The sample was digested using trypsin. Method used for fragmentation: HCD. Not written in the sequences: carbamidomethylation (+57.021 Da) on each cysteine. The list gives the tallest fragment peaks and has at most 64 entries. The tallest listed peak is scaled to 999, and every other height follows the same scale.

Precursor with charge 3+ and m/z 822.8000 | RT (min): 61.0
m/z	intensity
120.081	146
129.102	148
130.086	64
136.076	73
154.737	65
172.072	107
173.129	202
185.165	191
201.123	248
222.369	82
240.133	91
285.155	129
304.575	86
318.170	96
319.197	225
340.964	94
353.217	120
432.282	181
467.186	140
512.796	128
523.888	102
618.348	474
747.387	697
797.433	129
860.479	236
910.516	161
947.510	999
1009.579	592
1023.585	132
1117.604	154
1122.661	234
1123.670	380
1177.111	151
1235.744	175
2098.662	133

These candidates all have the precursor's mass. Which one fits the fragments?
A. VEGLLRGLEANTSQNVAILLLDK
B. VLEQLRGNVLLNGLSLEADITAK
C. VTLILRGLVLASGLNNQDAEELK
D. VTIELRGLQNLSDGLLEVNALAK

B, i.e. VLEQLRGNVLLNGLSLEADITAK. Looking at matched b and y ions, we get 0 for A, 11 for B, 1 for C and 1 for D.

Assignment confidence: very high, 99%
What each peak is: y1-H2O 129.10; y1-NH3 130.09; internal GN 172.07; a2 185.17; y2-NH3 201.12; internal LNG 285.16; y3 319.20; y4 432.28; y6 618.35; y7 747.39; y8 860.48; b8 910.52; y9 947.51; b9 1009.58; y11 1117.60; b10 1122.66; b11 1235.74